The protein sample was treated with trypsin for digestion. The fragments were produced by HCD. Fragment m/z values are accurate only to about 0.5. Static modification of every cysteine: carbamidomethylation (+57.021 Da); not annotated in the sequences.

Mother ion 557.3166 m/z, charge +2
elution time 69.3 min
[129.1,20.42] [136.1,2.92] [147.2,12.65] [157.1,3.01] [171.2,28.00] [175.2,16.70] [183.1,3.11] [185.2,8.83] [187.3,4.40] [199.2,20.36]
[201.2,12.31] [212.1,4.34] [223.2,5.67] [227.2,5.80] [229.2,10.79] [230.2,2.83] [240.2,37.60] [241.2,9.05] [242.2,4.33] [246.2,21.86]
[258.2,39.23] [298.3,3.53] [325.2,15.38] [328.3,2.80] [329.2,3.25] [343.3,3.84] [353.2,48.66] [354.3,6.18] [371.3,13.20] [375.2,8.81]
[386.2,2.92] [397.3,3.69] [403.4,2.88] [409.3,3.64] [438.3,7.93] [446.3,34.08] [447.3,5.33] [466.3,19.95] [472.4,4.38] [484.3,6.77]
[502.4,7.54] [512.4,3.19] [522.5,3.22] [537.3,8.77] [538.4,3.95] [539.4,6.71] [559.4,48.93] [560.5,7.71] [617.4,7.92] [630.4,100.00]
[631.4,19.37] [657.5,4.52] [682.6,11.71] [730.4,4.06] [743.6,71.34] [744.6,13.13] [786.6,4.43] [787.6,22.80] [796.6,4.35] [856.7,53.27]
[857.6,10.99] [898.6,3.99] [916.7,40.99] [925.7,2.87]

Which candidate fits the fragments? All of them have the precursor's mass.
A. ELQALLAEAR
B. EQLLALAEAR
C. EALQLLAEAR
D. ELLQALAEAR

It is B, EQLLALAEAR. Matched ions (b and y): 7 for A, 11 for B, 6 for C and 7 for D.

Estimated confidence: 0.99
Peak labels: 157.1 y1-H2O | 175.2 y1 | 229.2 y2-NH3 | 240.2 b2-H2O | 246.2 y2 | 258.2 b2 | 343.3 a3 | 353.2 b3-H2O | 371.3 b3 | 375.2 y3 | 446.3 y4 | 447.3 y4 isotope | 466.3 b4-H2O | 537.3 b5-H2O | 559.4 y5 | 560.5 y5 isotope | 630.4 y6 | 631.4 y6 isotope | 743.6 y7 | 744.6 y7 isotope | 856.7 y8 | 857.6 y8 isotope